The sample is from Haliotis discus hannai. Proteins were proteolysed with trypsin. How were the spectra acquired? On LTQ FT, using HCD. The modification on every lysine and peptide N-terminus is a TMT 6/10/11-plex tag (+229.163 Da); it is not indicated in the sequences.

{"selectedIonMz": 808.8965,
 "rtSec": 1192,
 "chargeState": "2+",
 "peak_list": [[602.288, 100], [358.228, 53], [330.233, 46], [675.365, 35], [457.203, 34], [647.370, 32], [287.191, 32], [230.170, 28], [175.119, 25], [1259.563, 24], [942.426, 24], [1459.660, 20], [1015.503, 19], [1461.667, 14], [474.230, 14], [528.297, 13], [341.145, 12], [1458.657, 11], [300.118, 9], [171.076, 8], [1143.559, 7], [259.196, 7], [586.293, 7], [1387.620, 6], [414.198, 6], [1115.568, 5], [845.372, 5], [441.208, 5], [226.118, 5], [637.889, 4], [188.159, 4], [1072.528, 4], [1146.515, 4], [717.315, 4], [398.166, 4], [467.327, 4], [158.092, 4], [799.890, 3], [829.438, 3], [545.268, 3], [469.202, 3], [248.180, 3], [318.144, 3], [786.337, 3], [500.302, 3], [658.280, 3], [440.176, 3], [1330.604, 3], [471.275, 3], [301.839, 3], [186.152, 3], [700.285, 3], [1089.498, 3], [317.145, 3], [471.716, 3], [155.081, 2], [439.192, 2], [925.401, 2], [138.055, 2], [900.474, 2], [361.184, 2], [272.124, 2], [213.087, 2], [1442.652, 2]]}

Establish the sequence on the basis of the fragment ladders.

The precursor at m/z 808.8965 with charge 2+ has a neutral mass of 1615.778 Da.

With water plus a proton (19.018) as the starting point, the y ladder from the C-terminus reads:
y1 175.119: +156.101 = R
y(n) 361.184: +186.065 = a gap consistent with W, or A + D, or E + G
y(n) 474.230: +113.046 = P(+15.99)
y(n) 545.268: +71.038 = A
y(n) 602.288: +57.020 = G
y(n) 717.315: +115.027 = D
y(n) 845.372: +128.057 = a gap consistent with Q, or A + G
y(n) 942.426: +97.054 = P
y(n) 1089.498: +147.072 = F
y(n) 1146.515: +57.017 = G
y(n) 1259.563: +113.048 = P(+15.99)
y(n) 1330.604: +71.041 = A
Final y -> MH+: 286.18 = G with the terminal +229.16

Reading from the N-terminal end, the b series starts at a proton (1.007):
b1 287.191: +286.184 = G with the terminal +229.16
b2 358.228: +71.037 = A
b3 471.275: +113.047 = P(+15.99)
b4 528.297: +57.022 = G
b5 675.365: +147.068 = F
b7 829.438: +154.073 = a gap consistent with G + P
b8 900.474: +71.036 = A
b9 1015.503: +115.029 = D
b10 1072.528: +57.025 = G
b11 1143.559: +71.031 = A

Between the cleavages of b 829.438 and y 845.372, by the precursor mass: 57.02 = G

Putting the steps together: GAP[Oxidation]GFPGADGAP[Oxidation][gap 186.065]R. This is not a full sequence.

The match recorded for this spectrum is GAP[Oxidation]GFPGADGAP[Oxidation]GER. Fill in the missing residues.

GE weighs 186.064, for the gap of 186.065.
The peptide's calculated mass is 1615.779 Da.

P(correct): 90%
Matched peaks:
155.08	PG internal
158.09	y1-NH3
171.08	P[Oxidation]G internal
175.12	y1
226.12	PGA internal
230.17	whole tag
259.20	a1
287.19	b1
300.12	P[Oxidation]GE internal
318.14	P[Oxidation]GF internal
330.23	a2
341.15	PGAD internal
358.23	b2
361.18	y3
398.17	PGADG internal
457.20	y4-NH3
469.20	PGADGA internal
471.28	b3
471.72	y10^2
474.23	y4
500.30	a4
528.30	b4
545.27	y5
602.29	y6
647.37	a5
675.37	b5
700.29	y7-NH3
717.32	y7
799.89	prec-H2O^2
829.44	b7
845.37	y9
900.47	b8
925.40	y10-NH3
942.43	y10
1015.50	b9
1072.53	b10
1089.50	y11
1115.57	a11
1143.56	b11
1146.52	y12
1259.56	y13
1330.60	y14